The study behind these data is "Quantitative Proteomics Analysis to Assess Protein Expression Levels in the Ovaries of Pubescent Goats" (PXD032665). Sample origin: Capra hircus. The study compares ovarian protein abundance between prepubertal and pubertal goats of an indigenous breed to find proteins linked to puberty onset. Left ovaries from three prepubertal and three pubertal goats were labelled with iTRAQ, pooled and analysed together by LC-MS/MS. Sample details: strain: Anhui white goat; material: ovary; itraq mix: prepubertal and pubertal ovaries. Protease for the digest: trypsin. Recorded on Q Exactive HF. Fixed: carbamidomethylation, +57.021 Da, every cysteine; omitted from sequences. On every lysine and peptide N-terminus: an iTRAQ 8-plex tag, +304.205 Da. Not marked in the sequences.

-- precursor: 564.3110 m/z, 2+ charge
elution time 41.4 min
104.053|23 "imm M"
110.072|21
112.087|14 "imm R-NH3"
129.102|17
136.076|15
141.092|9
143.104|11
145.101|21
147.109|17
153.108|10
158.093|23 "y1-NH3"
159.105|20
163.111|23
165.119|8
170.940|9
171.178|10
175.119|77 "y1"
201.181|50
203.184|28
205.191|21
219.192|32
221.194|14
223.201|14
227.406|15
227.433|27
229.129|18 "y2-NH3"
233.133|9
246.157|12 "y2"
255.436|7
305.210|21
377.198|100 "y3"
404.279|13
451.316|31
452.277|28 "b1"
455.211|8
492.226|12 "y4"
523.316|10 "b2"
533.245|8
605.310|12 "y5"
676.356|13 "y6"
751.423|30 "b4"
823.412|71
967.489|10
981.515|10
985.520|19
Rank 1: FALDMAR
Match probability: 0.99
Mass error: -3.3 ppm | Intensity explained: 38% | Backbone bonds with an ion: 6 of 6 | Protein: Scaffold protein ILK (ILK, A0A8C2RIQ7) | Location: 297-303 | Taxon: Capra hircus